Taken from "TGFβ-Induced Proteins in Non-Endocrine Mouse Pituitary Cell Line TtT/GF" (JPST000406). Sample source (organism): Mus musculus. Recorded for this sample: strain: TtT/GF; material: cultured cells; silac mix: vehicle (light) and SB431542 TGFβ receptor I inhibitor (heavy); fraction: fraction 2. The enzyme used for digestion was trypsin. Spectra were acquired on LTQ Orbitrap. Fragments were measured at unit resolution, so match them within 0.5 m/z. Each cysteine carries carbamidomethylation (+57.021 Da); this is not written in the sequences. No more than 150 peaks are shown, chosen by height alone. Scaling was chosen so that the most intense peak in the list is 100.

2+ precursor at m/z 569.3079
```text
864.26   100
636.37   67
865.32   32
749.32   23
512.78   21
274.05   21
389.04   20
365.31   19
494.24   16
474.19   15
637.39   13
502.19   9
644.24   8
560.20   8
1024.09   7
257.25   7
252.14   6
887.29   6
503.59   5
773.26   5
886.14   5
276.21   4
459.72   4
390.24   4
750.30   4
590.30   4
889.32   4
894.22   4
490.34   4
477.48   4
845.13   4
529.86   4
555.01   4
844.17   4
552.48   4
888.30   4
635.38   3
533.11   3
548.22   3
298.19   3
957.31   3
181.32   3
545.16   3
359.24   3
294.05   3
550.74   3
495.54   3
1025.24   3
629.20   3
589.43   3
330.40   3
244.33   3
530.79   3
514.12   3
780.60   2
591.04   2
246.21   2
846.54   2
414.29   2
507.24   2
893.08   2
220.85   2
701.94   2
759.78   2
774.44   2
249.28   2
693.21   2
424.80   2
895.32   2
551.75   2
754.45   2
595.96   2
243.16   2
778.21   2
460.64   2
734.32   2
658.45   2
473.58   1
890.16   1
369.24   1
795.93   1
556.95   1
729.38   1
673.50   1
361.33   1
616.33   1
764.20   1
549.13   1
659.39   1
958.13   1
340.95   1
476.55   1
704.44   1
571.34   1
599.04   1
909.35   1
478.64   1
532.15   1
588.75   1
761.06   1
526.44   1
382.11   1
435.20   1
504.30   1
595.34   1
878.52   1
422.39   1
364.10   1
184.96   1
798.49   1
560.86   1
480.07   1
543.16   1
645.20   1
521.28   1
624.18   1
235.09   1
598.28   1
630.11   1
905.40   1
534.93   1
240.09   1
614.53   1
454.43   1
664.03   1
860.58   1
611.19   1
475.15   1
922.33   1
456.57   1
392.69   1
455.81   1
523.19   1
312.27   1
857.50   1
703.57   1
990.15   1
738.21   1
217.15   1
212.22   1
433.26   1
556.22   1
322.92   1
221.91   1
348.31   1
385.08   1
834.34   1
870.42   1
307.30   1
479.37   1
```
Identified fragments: [(252.14, "y2"), (365.31, "y3"), (494.24, "y4"), (636.37, "y6"), (749.32, "y7"), (864.26, "y8"), (512.78, "y9++"), (274.05, "b2"), (389.04, "b3"), (502.19, "b4"), (644.24, "b6"), (773.26, "b7"), (957.31, "b9"), (548.22, "y5-NH3"), (246.21, "a2"), (474.19, "a4"), (549.13, "y5-NH3 M+1"), (637.39, "y6 M+1"), (645.20, "b6 M+1"), (750.30, "y7 M+1"), (774.44, "b7 M+1"), (865.32, "y8 M+1"), (958.13, "b9 M+1")]
Peptide call: ICDIAAELAR[Label:13C(6)] (prob. 0.99)
Formula: C41[13C]6H82N14O16S | Theoretical neutral mass: 1136.5955 Da | Precursor mass error: +5.0 ppm | Backbone bonds with an ion: 8 of 9 | From protein: Importin-5 (Ipo5, Q8BKC5) | Species: Mus musculus | Measured neutral mass: 1136.601 Da